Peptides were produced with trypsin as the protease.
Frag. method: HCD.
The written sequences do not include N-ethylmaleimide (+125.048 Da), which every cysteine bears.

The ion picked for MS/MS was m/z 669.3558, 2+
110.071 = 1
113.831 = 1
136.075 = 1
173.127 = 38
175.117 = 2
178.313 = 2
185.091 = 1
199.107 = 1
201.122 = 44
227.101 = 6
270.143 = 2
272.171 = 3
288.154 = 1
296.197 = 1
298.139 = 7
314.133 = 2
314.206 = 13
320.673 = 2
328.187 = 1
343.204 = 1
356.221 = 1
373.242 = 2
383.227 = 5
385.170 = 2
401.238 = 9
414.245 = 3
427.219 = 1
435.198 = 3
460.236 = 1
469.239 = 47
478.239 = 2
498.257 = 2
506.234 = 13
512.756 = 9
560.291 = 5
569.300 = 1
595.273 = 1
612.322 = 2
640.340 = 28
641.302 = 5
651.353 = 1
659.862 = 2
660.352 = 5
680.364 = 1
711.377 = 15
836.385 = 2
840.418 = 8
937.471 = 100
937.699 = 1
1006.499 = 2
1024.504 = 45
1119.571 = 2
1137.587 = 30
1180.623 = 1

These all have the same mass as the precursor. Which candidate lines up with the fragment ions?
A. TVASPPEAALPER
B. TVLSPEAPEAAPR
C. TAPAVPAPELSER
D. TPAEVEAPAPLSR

Option B, TVLSPEAPEAAPR. A count of matched b and y ions gives 4 for A, 17 for B, 2 for C and 4 for D.

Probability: 99%
Assigned peaks: 937.471 y9, 469.239 y9²⁺, 1024.504 y10, 201.122 b2, 173.127 a2, 1137.587 y11, 640.340 y6, 711.377 y7, 314.206 b3, 512.756 y10²⁺, 401.238 b4, 840.418 y8, 298.139 int PEA, 227.101 int PE, 560.291 y11-H2O²⁺, 660.352 prec-H2O²⁺, 383.227 b4-H2O, 414.245 y4, 272.171 y2, 320.673 y6²⁺, 314.133 int SPE, 373.242 a4, 1006.499 y10-H2O, 175.117 y1, 1119.571 y11-H2O, 385.170 int SPEA, 296.197 b3-H2O, 343.204 y3, 185.091 int SP, 199.107 int PE-CO, 460.236 y9-H2O²⁺, 680.364 b7-H2O, 427.219 int LSPE, 569.300 y11²⁺, 595.273 int PEAPEA